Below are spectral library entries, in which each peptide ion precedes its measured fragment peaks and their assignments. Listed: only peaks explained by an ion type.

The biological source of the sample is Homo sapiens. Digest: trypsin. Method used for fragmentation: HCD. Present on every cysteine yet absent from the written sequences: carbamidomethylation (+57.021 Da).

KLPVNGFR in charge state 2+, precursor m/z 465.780
70.066 631 = imm P, 72.081 241 = imm V, 84.081 664 = imm K-NH3, 86.097 985 = imm L/I, 87.056 105 = imm N, 101.108 54 = a_1, 112.087 53 = imm R-NH3, 120.081 241 = imm F
175.119 127 = y_1, 214.192 40 = a_2, 224.175 48 = b_2-H2O, 242.187 132 = b_2, 345.191 288 = y_6++, 493.251 174 = y_4, 592.319 98 = y_5, 689.373 1000 = y_6
Conf.: 95%

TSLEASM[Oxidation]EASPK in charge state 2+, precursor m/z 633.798
102.055 103 = imm E, 129.102 470 = y_1-H2O, 130.087 130 = y_1-NH3, 147.113 224 = y_1, 161.092 591 = a_2, 171.077 122 = b_2-H2O, 173.128 243 = internal-SL-CO, 189.087 736 = b_2
201.125 186 = internal-SL, 215.139 615 = internal-LE-CO, 226.155 128 = y_2-H2O, 243.133 685 = internal-LE, 244.166 758 = y_2, 284.161 999 = b_3-H2O, 302.171 184 = b_3, 314.172 164 = y_3-NH3
331.198 643 = y_3, 402.236 152 = y_4, 431.214 121 = b_4, 701.350 205 = y_7-CH4SO, 765.343 426 = y_7, 772.383 244 = y_8-CH4SO, 836.386 1000 = y_8
Conf.: 99%

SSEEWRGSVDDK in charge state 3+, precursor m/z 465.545
102.055 432 = imm E, 129.102 454 = y_1-H2O, 130.086 312 = y_1-NH3, 147.076 625 = a_2, 147.113 474 = y_1, 157.061 115 = b_2-H2O, 159.092 97 = imm W, 175.071 275 = b_2
189.087 100 = y_3++, 199.071 53 = internal-SE-H2O, 217.082 114 = internal-SE, 241.082 46 = internal-EE-H2O, 244.130 85 = y_2-H2O, 245.113 85 = y_2-NH3, 259.093 38 = internal-EE, 262.140 1000 = y_2
286.103 92 = b_3-H2O, 377.166 109 = y_3, 388.699 39 = y_7++, 476.234 48 = y_4, 481.738 257 = y_8++, 537.253 81 = y_9-H2O++, 546.260 249 = y_9++, 601.777 199 = y_10-H2O++
610.781 442 = y_10++, 620.290 109 = y_6, 645.291 82 = y_11-H2O++, 654.297 331 = y_11++
Conf.: 99%

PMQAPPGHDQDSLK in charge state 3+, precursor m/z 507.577
110.071 201 = imm H, 129.102 322 = y_1-H2O, 130.087 233 = y_1-NH3, 141.102 71 = internal-AP-CO, 147.113 294 = y_1, 155.082 60 = internal-PG, 169.097 62 = internal-AP, 172.108 63 = internal-QA-CO
200.103 40 = internal-QA, 201.106 603 = a_2, 201.123 58 = internal-SL, 229.100 218 = b_2, 244.091 39 = internal-DQ, 260.107 149 = internal-MQ, 260.198 48 = y_2, 331.146 61 = internal-MQA
347.230 322 = y_3, 357.159 276 = b_3, 407.167 73 = internal-PGHD, 421.704 147 = y_7++, 428.198 135 = b_4, 496.180 38 = internal-HDQD, 498.740 318 = y_9++, 504.220 178 = internal-PPGHD
538.259 72 = y_10-H2O++, 547.267 1000 = y_10++, 573.292 50 = y_5-NH3, 582.788 56 = y_11++, 590.316 154 = y_5, 638.303 176 = y_12-NH3++, 650.250 72 = internal-PGHDQD, 705.341 297 = y_6
899.418 180 = y_8, 996.477 436 = y_9, 1075.518 61 = y_10-H2O, 1093.519 282 = y_10
Conf.: 99%